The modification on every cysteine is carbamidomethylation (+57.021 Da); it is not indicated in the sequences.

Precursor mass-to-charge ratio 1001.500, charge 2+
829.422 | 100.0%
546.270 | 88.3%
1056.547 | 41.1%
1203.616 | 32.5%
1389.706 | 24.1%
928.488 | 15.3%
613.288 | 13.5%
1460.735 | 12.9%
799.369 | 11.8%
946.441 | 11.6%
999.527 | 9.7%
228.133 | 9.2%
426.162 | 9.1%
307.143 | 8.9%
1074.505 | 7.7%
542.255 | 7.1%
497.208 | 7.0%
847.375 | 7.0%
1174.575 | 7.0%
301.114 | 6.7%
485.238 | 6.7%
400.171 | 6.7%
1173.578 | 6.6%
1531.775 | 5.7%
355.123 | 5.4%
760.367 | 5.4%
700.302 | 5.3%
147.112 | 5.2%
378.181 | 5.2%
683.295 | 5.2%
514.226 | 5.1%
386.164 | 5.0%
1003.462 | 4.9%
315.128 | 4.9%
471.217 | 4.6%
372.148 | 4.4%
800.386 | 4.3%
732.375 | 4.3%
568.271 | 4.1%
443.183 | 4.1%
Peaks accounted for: y(1) (147.11); b(2) (228.13); int. QGD (301.11); y(2) (307.14); int. GDAA (315.13); int. QGDA (372.15); y(3) (378.18); b(5) (471.22); b(6) (542.26); y(5) (546.27); b(7) (613.29); y(7) (732.38); b(8) (799.37); y(8) (829.42); y(9) (928.49); b(9) (946.44); y(10) (999.53); b(10) (1003.46); y(11) (1056.55); b(11) (1074.51); b(12) (1173.58); b(12) M+1 (1174.58); y(12) (1203.62); y(13) (1389.71); y(14) (1460.74); y(15) (1531.78)
Top hit: VQGDAAAWFGAVPSVPAACK (confidence 99%)
Modified residues: only the fixed ones
Formula: C90H136N24O26S
Theoretical neutral mass: 2000.9778 Da
Explained intensity: 85%
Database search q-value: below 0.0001

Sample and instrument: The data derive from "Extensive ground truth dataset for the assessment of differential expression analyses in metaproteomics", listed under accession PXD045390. Cleavage enzyme: trypsin. Note that the data were acquired on Orbitrap Exploris 480 with HCD fragmentation.